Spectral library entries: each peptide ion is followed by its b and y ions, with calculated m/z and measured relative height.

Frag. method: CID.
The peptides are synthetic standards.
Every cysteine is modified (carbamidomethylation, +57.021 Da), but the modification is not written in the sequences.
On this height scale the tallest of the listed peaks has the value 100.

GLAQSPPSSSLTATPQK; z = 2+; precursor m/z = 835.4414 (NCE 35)
242.150;1.0 = b3,
275.171;0.4 = y2,
370.208;3.1 = b4,
372.224;13.5 = y3,
423.240;0.3 = y8²⁺,
457.241;13.2 = b5,
466.756;0.6 = y9²⁺,
473.272;8.3 = y4,
510.272;0.4 = y10²⁺,
544.309;2.2 = y5,
554.293;1.3 = b6,
558.798;2.3 = y11²⁺,
607.325;28.8 = y12²⁺,
645.357;5.4 = y6,
650.841;4.4 = y13²⁺,
651.346;4.4 = b7,
714.870;7.1 = y14²⁺,
738.378;4.5 = b8,
750.389;11.7 = y15²⁺,
758.441;1.8 = y7,
806.931;5.6 = y16²⁺,
845.473;5.6 = y8,
912.442;0.6 = b10,
932.505;2.1 = y9,
1019.537;2.6 = y10,
1025.526;3.4 = b11,
1116.589;11.5 = y11,
1126.574;2.1 = b12,
1197.611;8.2 = b13,
1213.642;100.0 = y12,
1298.659;15.9 = b14,
1300.674;25.6 = y13,
1395.711;1.0 = b15,
1428.733;0.8 = y14,
1523.770;6.9 = b16

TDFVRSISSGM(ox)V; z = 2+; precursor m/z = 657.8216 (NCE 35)
217.082;3.5 = b2,
265.122;3.4 = y2,
322.143;5.1 = y3,
364.150;4.1 = b3,
409.175;8.4 = y4,
410.222;1.5 = b7²⁺,
426.716;2.3 = y8²⁺,
453.738;0.2 = b8²⁺,
463.219;2.5 = b4,
476.250;0.3 = y9²⁺,
496.207;24.5 = y5,
497.254;4.7 = b9²⁺,
525.764;3.4 = b10²⁺,
549.784;45.5 = y10²⁺,
599.282;100.0 = b11²⁺,
609.291;2.9 = y6,
619.320;11.7 = b5,
696.323;8.1 = y7,
706.352;2.9 = b6,
819.436;56.5 = b7,
852.424;11.5 = y8,
906.468;23.1 = b8,
951.493;5.3 = y9,
993.500;12.8 = b9,
1050.521;7.1 = b10,
1098.561;20.4 = y10,
1197.557;2.0 = b11,
1213.588;0.1 = y11

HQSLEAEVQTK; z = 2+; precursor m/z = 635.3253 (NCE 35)
248.160;11.3 = y2,
266.125;17.5 = b2,
298.145;3.1 = b5²⁺,
338.187;1.5 = y6²⁺,
353.157;2.8 = b3,
376.219;8.7 = y3,
398.185;1.5 = b7²⁺,
459.251;0.6 = y8²⁺,
466.241;5.4 = b4,
475.287;18.1 = y4,
562.273;10.2 = b10²⁺,
566.796;31.2 = y10²⁺,
595.283;56.7 = b5,
604.330;100.0 = y5,
666.321;4.9 = b6,
675.367;12.6 = y6,
795.363;15.6 = b7,
804.410;21.0 = y7,
894.432;13.3 = b8,
917.494;15.1 = y8,
1004.526;60.7 = y9,
1022.490;13.7 = b9,
1123.538;18.8 = b10,
1132.584;11.9 = y10

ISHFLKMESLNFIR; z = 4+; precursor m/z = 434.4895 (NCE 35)
175.119;24.4 = y1,
201.123;3.1 = b2,
218.139;9.1 = y3²⁺,
242.815;1.1 = b6³⁺,
243.129;1.1 = b4²⁺,
275.161;25.5 = y4²⁺,
286.495;1.5 = b7³⁺,
288.203;35.4 = y2,
299.671;5.0 = b5²⁺,
329.509;1.1 = b8³⁺,
331.703;2.1 = y5²⁺,
338.182;2.1 = b3,
358.520;13.7 = b9³⁺,
375.219;2.3 = y6²⁺,
379.874;16.1 = y9³⁺,
396.214;19.7 = b10³⁺,
417.569;14.4 = y10³⁺,
429.239;2.6 = b7²⁺,
434.229;0.1 = b11³⁺,
435.271;0.5 = y3,
439.740;0.1 = y7²⁺,
466.592;1.2 = y11³⁺,
483.252;8.1 = b12³⁺,
485.251;2.8 = b4,
493.760;7.0 = b8²⁺,
505.260;2.0 = y8²⁺,
512.278;3.4 = y12³⁺,
520.946;2.9 = b13³⁺,
537.276;100.0 = b9²⁺,
541.289;11.2 = y13³⁺,
549.314;66.5 = y4,
569.308;5.9 = y9²⁺,
593.818;88.7 = b10²⁺,
598.335;6.9 = b5,
625.850;0.2 = y10²⁺,
650.840;54.2 = b11²⁺,
662.398;0.1 = y5,
699.384;2.3 = y11²⁺,
724.374;3.3 = b12²⁺,
726.430;0.5 = b6,
749.430;0.1 = y6,
811.430;0.2 = y13²⁺,
857.470;0.2 = b7,
878.473;0.1 = y7,
986.513;0.3 = b8,
1073.545;0.1 = b9

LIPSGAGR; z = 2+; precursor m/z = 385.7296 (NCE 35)
175.119;0.1 = y1,
227.175;33.2 = b2,
232.140;0.1 = y2,
272.646;100.0 = y6²⁺,
303.178;0.1 = y3,
324.228;0.2 = b3,
329.188;0.2 = y7²⁺,
360.199;0.6 = y4,
411.260;0.3 = b4,
447.231;0.5 = y5,
468.282;0.1 = b5,
539.319;0.1 = b6,
544.284;78.5 = y6,
596.340;0.1 = b7,
657.368;0.1 = y7

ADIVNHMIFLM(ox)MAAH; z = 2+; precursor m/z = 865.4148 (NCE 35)
298.151;3.3 = y3,
300.155;2.8 = b3,
391.187;0.7 = b7²⁺,
399.224;2.4 = b4,
429.191;5.8 = y4,
475.235;3.0 = y8²⁺,
513.267;4.5 = b5,
521.263;2.3 = b9²⁺,
540.756;1.2 = y9²⁺,
576.227;11.5 = y5,
609.285;7.1 = y10²⁺,
650.326;20.7 = b6,
651.323;9.0 = b11²⁺,
666.307;17.2 = y11²⁺,
689.311;14.3 = y6,
752.361;9.3 = b13²⁺,
772.383;100.0 = y13²⁺,
781.366;27.0 = b7,
787.880;6.9 = b14²⁺,
836.379;53.4 = y7,
894.450;26.3 = b8,
949.463;21.9 = y8,
1041.519;13.7 = b9,
1080.504;26.9 = y9,
1154.603;19.8 = b10,
1217.563;17.5 = y10,
1301.638;9.2 = b11,
1331.606;9.5 = y11,
1430.674;1.3 = y12,
1432.679;9.7 = b12,
1503.716;13.7 = b13,
1574.753;40.1 = b14

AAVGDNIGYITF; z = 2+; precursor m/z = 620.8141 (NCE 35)
242.150;11.7 = b3,
267.134;70.0 = y2,
299.171;2.1 = b4,
380.218;54.2 = y3,
414.198;11.5 = b5,
528.241;23.3 = b6,
543.281;18.3 = y4,
600.303;56.2 = y5,
641.325;49.8 = b7,
698.347;11.5 = b8,
713.387;18.2 = y6,
827.430;16.1 = y7,
861.410;85.4 = b9,
942.457;2.7 = y8,
974.494;100.0 = b10,
999.478;29.7 = y9,
1075.542;53.1 = b11,
1098.547;1.1 = y10

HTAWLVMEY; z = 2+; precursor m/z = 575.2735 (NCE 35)
182.081;14.0 = y1,
239.114;0.7 = b2,
305.161;0.1 = b5²⁺,
310.151;1.8 = b3,
311.124;13.5 = y2,
354.695;0.8 = b6²⁺,
420.215;14.7 = b7²⁺,
442.164;60.3 = y3,
484.737;58.8 = b8²⁺,
496.230;7.8 = b4,
541.233;49.7 = y4,
609.314;24.6 = b5,
654.317;3.9 = y5,
708.383;100.0 = b6,
839.423;45.5 = b7,
840.396;12.4 = y6,
911.433;0.3 = y7,
968.466;57.5 = b8

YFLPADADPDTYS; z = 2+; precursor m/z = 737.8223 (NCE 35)
269.113;3.5 = y2,
311.139;23.6 = b2,
370.161;1.5 = y3,
424.223;31.3 = b3,
485.188;1.3 = y4,
521.276;1.6 = b4,
582.241;51.1 = y5,
592.313;13.2 = b5,
697.268;65.6 = y6,
707.340;23.0 = b6,
768.305;13.4 = y7,
778.377;67.3 = b7,
883.332;13.9 = y8,
893.404;60.7 = b8,
954.369;7.3 = y9,
990.457;0.7 = b9,
1051.422;100.0 = y10,
1105.484;3.2 = b10,
1206.531;22.9 = b11,
1311.574;0.7 = y12,
1369.595;1.6 = b12

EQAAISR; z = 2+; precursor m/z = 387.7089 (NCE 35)
175.119;11.7 = y1,
258.108;7.8 = b2,
259.158;2.2 = y5²⁺,
262.151;100.0 = y2,
323.188;6.6 = y6²⁺,
329.146;10.2 = b3,
375.235;57.6 = y3,
400.183;7.1 = b4,
446.272;14.1 = y4,
513.267;10.0 = b5,
517.309;16.5 = y5,
600.299;1.8 = b6,
645.368;0.6 = y6

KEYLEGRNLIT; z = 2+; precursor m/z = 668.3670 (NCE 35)
233.150;1.2 = y2,
258.145;2.7 = b2,
332.171;1.0 = b5²⁺,
337.203;1.3 = y6²⁺,
346.234;1.1 = y3,
421.208;2.2 = b3,
458.267;2.1 = y8²⁺,
460.277;8.5 = y4,
495.754;3.1 = b8²⁺,
534.292;8.1 = b4,
539.798;5.2 = y9²⁺,
552.296;23.4 = b9²⁺,
604.320;9.6 = y10²⁺,
608.838;100.0 = b10²⁺,
616.378;13.9 = y5,
663.335;0.1 = b5,
673.399;3.7 = y6,
720.356;2.7 = b6,
802.442;9.3 = y7,
876.457;4.4 = b7,
915.526;7.0 = y8,
990.500;4.2 = b8,
1078.589;11.2 = y9,
1103.584;7.0 = b9,
1207.632;6.8 = y10,
1216.668;2.5 = b10

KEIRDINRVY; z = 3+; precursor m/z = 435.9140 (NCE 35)
182.081;1.3 = y1,
219.129;0.1 = y3²⁺,
258.145;0.2 = b2,
276.150;0.1 = y4²⁺,
281.150;0.4 = y2,
321.682;1.4 = b5²⁺,
332.692;0.2 = y5²⁺,
371.229;0.1 = b3,
378.224;0.4 = b6²⁺,
437.251;0.1 = y3,
468.257;1.6 = y7²⁺,
513.296;0.5 = b8²⁺,
524.799;39.1 = y8²⁺,
527.330;0.1 = b4,
551.294;3.0 = y4,
562.830;0.9 = b9²⁺,
589.320;100.0 = y9²⁺,
642.357;0.1 = b5,
664.378;4.0 = y5,
755.441;0.1 = b6,
779.405;0.6 = y6,
935.506;0.1 = y7